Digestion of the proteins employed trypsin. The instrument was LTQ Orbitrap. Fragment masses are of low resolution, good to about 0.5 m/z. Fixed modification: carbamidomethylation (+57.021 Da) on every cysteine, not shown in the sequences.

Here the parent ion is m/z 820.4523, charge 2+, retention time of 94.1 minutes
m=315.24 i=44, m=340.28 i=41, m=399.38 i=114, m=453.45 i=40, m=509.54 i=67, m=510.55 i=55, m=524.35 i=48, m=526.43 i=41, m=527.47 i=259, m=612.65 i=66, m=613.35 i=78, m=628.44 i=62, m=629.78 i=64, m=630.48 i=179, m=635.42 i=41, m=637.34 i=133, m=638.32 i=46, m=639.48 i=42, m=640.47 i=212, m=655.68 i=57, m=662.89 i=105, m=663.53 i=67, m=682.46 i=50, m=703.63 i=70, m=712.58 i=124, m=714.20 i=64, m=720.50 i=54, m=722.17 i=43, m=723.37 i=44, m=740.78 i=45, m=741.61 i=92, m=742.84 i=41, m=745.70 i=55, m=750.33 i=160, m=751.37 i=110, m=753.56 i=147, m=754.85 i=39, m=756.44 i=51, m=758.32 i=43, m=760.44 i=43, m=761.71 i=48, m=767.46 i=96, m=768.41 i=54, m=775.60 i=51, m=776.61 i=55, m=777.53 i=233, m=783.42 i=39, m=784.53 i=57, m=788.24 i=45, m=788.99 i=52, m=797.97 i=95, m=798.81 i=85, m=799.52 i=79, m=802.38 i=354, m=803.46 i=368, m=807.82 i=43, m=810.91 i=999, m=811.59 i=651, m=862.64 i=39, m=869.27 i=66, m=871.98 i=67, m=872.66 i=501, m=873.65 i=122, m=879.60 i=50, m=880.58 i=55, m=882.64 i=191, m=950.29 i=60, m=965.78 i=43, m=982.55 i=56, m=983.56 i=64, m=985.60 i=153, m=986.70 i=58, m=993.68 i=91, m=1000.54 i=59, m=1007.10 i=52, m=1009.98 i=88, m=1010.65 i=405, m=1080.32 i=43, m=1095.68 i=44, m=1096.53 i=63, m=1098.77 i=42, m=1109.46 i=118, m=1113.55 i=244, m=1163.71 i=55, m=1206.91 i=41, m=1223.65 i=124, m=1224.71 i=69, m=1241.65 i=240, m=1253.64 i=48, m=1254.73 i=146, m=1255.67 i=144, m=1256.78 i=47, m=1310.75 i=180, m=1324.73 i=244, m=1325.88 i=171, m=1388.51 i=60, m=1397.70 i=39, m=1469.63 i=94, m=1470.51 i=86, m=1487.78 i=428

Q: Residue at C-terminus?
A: Lysine, symbol K.

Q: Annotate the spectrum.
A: 399.38 y(3), 527.47 y(4), 640.47 y(5), 753.56 y(6), 882.64 y(7), 1010.65 y(8), 1310.75 y(11), 712.58 y(12) 2+, 630.48 b(6), 758.32 b(7), 1000.54 b(9), 1113.55 b(10), 1241.65 b(11), 1487.78 b(13), 993.68 y(8)-NH3, 613.35 b(6)-NH3, 982.55 b(9)-H2O, 983.56 b(9)-NH3, 1095.68 b(10)-H2O, 1096.53 b(10)-NH3, 1223.65 b(11)-H2O or y(10), 811.59 precursor-H2O 2+

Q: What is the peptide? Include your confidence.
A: TDLSNVQELLQFVK[Label:13C(6)] - very high

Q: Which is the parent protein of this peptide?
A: Protein O-glucosyltransferase 1 (Poglut1, Q8BYB9), residues 316 to 329.

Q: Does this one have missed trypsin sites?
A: No, none.